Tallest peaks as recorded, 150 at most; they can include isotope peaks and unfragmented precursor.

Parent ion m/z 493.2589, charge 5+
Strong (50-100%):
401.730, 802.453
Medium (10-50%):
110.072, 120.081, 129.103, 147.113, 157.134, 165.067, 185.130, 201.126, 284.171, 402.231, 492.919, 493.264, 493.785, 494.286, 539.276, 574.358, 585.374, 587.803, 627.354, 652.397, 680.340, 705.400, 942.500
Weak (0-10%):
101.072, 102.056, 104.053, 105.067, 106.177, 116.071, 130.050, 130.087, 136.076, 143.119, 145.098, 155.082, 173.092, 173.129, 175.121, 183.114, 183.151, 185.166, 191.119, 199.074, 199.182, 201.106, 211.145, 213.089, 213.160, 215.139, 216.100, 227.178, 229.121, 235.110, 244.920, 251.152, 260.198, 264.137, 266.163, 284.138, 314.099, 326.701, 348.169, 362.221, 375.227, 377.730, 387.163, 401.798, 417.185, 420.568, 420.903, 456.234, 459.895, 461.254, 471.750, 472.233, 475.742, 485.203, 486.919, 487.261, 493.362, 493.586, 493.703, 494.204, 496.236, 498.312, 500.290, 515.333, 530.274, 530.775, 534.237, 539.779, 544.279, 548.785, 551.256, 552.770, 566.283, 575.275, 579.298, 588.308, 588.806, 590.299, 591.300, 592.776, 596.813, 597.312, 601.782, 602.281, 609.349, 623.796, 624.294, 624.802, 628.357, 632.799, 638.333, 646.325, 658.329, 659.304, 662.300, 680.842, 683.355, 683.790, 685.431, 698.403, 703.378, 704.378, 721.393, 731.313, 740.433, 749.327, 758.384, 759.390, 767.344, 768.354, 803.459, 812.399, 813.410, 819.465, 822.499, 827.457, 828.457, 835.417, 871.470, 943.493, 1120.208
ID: EVHLELMKDPISQDSLETIHK
How sure: confident
Modified residues: none; Precursor error: +2.4 ppm; Explained intensity: 27%; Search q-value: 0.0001; Protein match: Carnitine O-acetyltransferase, mitochondrial (CAT2, P32796); Protein positions: 305-325; Order not shown by the fragments: E1-V2, H3-L6, M7-P10, S12-Q13, T18-I19
Fragment annotation: 101.07 -> imm. Q | 102.06 -> a1 | 104.05 -> imm. M | 110.07 -> imm. H | 129.10 -> y1-18 | 130.09 -> y1-17 | 147.11 -> y1 | 201.13 -> a2 | 229.12 -> b2 | 266.16 -> y2-18 | 284.17 -> y2 | 348.17 -> b3-18 | 461.25 -> b4-18 | 471.75 -> y8^2 | 487.26 -> internal LELM | 493.26 -> precursor^5 | 498.31 -> y4 | 539.28 -> b9-18^2 | 539.78 -> b9-18^2 isotope | 579.30 -> y10^2 | 587.80 -> b10-18^2 | 588.31 -> b10-18^2 isotope | 588.81 -> b10-18^2 2nd isotope | 590.30 -> b5-18 | 591.30 -> b5-18 isotope | 596.81 -> b10^2 | 597.31 -> b10^2 isotope | 609.35 -> y5-18 | 627.35 -> y5 | 628.36 -> y5 isotope | 703.38 -> b6-18 | 704.38 -> b6-18 isotope | 721.39 -> b6 | 740.43 -> y6 | 827.46 -> y7 | 828.46 -> y7 isotope | 942.50 -> y8

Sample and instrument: Material from Saccharomyces cerevisiae was analysed. Sample details: material: mitochondria; genotype: fmp40 deletion; method: Orbitrap Exploris 480, DDA positive mode. The digesting enzyme was trypsin. Frag. method: HCD.